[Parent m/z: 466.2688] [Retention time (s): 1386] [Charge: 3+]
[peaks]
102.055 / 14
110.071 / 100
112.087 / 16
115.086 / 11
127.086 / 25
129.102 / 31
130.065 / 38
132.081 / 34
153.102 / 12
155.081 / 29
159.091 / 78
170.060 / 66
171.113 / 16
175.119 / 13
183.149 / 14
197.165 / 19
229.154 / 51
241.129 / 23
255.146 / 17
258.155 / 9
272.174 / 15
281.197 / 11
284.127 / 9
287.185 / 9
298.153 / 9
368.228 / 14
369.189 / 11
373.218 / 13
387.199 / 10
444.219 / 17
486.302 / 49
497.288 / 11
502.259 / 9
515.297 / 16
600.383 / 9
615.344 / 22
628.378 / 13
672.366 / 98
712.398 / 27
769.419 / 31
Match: KWLSLPGETRPL
ID confidence: 0.99
Alternative assignments: none in contention
Theoretical neutral mass: 1395.7874 Da; Mass error: -2.0 ppm; Intensity explained: 53%; Cleavages seen: 6 of 11; Precursor neutral mass: 1395.785 Da; Specificity: one end was not made by the enzyme; Order taken from the database: K1-S4, T9-R10, P11-L12
Explained peaks: 229.154 -> y2, 486.302 -> y4, 615.344 -> y5, 672.366 -> y6, 769.419 -> y7, 515.297 -> b4, 258.155 -> b4++, 628.378 -> b5, 368.228 -> y3-NH3, 298.153 -> b2-NH3, 497.288 -> b4-H2O, 287.185 -> a2, 600.383 -> a5, 127.086 -> int(PG-CO), 155.081 -> int(PG), 369.189 -> int(WLS-H2O), 387.199 -> int(WLS), 444.219 -> int(GETR), 102.055 -> imm(E), 112.087 -> imm(R-NH3), 159.091 -> imm(W)

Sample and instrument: Protease for the digest: trypsin. MS/MS fragmentation: HCD.